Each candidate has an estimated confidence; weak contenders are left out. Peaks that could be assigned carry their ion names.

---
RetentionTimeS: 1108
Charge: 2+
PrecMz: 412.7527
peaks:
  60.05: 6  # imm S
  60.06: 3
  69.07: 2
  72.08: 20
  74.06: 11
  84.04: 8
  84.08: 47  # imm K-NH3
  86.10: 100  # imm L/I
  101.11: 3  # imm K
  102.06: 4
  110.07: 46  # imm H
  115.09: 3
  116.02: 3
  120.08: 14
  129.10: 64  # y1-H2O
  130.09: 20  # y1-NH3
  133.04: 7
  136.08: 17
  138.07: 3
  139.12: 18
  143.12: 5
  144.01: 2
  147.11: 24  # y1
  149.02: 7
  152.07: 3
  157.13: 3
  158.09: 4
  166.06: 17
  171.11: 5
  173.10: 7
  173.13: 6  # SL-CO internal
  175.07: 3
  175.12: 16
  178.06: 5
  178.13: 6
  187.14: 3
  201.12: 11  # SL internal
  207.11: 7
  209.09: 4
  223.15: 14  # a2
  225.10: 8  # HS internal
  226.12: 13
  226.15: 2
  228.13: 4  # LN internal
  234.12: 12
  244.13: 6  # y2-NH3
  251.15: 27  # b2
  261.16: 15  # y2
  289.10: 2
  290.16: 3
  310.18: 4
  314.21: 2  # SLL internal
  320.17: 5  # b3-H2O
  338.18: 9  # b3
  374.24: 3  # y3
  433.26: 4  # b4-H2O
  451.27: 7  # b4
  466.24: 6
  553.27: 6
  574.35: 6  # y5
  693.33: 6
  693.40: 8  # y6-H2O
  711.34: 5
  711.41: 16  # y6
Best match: LHSLLNK
Certainty: 80%
Runners-up: LHSLINK (20%)
Neutral mass: 823.491 Da

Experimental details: The sample was sourced from Schistosoma mansoni. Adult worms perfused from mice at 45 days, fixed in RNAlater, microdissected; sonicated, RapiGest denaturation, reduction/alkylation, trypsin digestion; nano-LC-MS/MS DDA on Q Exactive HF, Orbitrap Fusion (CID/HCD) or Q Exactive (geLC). Proteins were subjected to digestion with trypsin.